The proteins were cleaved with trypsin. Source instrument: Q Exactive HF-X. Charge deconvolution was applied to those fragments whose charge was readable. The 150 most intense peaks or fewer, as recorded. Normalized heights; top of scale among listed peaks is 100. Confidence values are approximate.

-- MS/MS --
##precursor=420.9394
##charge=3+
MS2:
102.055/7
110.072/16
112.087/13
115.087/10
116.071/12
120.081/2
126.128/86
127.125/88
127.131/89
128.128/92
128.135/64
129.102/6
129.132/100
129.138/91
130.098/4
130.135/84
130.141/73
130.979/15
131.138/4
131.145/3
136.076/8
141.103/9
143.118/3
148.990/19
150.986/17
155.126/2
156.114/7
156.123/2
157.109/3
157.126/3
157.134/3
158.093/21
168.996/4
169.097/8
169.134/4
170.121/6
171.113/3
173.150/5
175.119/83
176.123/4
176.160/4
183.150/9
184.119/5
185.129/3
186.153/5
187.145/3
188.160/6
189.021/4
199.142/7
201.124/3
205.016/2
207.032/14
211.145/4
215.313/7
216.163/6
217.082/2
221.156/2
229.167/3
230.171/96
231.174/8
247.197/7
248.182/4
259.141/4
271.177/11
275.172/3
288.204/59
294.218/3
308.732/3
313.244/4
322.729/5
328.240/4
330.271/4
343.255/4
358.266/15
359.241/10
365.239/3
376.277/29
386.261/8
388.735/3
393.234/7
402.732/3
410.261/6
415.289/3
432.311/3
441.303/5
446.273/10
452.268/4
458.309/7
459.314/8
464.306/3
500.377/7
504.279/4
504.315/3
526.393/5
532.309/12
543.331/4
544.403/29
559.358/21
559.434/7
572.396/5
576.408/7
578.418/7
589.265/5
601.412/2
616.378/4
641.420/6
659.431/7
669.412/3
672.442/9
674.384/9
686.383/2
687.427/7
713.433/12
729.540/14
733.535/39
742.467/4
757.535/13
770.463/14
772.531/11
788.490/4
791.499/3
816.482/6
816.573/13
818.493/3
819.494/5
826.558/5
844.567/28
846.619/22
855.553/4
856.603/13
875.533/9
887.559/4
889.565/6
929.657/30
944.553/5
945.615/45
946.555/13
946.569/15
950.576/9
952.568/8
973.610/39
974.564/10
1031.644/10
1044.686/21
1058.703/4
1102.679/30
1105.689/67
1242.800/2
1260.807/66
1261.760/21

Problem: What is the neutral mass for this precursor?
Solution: 1259.796 Da. Working: subtract the proton mass 1.00728 from the m/z, then multiply by 3.

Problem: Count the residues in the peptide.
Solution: Residues: 7.

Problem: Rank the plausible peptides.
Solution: [+229.1629]-K[+229.1629]GLSELR
ID confidence: very high

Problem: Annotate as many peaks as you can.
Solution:
reporter ion 129.132
whole tag 230.171
reporter ion 128.128
reporter ion 129.138
reporter ion 127.131
reporter ion 127.125
reporter ion 126.128
reporter ion 130.135
y1 175.119
reporter ion 130.141
parent 1260.807
reporter ion 128.135
y2 288.204
a5 945.615
b5 973.610
b4 844.567
y1-NH3 158.093
a3 729.540
b3 757.535
imm R-NH3 112.087
a4 816.573
y2-NH3 271.177
y6 674.384
whole tag 13C 231.174
a1 559.434
imm E 102.055
b2 2+ 322.729
b4-H2O 826.558
y4 504.279
reporter ion 131.138
y1 13C 176.123
y1-H2O 157.109
b1 2+ 294.218
reporter ion 131.145

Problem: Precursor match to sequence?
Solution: That is an error of -0.3 ppm, since the calculated m/z is 420.9395.